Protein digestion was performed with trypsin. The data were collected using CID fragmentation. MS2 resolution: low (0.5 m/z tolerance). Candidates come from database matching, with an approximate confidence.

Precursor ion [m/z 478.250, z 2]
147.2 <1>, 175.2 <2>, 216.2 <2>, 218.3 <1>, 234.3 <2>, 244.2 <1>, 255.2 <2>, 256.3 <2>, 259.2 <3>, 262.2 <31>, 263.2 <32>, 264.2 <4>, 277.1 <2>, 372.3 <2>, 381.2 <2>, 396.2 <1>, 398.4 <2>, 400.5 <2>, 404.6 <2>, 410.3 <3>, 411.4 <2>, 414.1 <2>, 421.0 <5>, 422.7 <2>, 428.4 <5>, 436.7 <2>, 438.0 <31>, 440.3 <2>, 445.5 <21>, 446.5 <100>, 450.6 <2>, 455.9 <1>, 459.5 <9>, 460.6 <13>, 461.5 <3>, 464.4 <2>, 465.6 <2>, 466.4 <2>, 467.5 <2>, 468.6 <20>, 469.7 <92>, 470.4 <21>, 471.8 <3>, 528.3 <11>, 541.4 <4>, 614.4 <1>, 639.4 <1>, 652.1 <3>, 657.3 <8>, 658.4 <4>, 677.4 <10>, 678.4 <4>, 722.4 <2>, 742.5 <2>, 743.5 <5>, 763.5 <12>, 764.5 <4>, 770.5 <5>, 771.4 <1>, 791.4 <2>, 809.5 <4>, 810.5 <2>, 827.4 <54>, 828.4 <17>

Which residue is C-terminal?
Lysine (K).

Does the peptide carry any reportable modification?
Yes, the peptide is modified: oxidation on M6.

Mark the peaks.
234.3 → y2
528.3 → y4
657.3 → y5
770.5 → y6
827.4 → y7
428.4 → b4
722.4 → b6
410.3 → b4-H2O
469.7 → precursor-H2O++
658.4 → y5 13C
771.4 → y6 13C
828.4 → y7 13C

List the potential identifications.
  KGIEFM[Oxidation]SK: 99%